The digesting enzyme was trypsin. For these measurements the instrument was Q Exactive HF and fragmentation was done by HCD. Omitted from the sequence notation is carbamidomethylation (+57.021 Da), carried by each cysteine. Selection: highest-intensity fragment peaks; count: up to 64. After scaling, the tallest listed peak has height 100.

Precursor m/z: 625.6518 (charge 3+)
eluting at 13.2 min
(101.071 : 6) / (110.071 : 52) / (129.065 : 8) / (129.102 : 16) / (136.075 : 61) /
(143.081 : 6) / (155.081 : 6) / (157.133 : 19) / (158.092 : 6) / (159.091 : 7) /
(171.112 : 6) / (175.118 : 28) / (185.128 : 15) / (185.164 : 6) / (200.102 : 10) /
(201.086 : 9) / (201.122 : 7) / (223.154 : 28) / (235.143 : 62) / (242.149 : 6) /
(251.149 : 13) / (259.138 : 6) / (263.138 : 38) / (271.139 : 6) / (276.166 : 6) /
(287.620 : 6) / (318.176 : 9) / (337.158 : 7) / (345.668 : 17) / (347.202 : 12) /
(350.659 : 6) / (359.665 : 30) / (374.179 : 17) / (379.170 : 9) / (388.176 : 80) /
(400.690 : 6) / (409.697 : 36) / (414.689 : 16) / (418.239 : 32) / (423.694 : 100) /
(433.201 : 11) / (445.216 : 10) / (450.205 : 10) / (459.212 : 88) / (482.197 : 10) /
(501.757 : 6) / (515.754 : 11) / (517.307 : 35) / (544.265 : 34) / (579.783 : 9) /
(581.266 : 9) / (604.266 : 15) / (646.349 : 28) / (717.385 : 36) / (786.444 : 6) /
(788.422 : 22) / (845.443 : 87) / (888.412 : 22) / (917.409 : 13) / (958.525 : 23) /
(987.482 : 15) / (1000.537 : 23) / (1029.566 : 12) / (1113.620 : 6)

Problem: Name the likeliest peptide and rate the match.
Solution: AGTHDVHGAALGAAEVAATR
ID confidence: 0.99

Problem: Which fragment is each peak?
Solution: 423.694 b9²⁺, 459.212 b10²⁺, 845.443 y9, 388.176 b8²⁺, 110.071 imm H, 717.385 y7, 517.307 y5, 544.265 b12²⁺, 418.239 y4, 359.665 b7²⁺, 646.349 y6, 175.118 y1, 958.525 y10, 788.422 y8, 157.133 AL-CO internal, 414.689 b9-H2O²⁺, 185.128 AL internal, 917.409 b10, 347.202 y3, 1029.566 y11, 515.754 b11²⁺, 200.102 GAA internal, 482.197 b5, 450.205 b10-H2O²⁺, 201.086 AE internal, 379.170 b8-H2O²⁺, 581.266 b6, 579.783 b13²⁺, 129.065 b2, 337.158 HGAA internal, 101.071 a2, 143.081 AA internal, 171.112 LG internal, 242.149 ALG internal, 350.659 b7-H2O²⁺, 158.092 y1-NH3, 276.166 y2, 259.138 y2-NH3

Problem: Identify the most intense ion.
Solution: That's b9²⁺ at m/z 423.694, in other words the first 9 residues (AGTHDVHGA), charge 2+.

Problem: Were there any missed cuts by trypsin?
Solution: No, none.

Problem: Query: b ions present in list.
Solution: b2, b5, b6, b7, b8, b9, b10, b11, b12 and b13.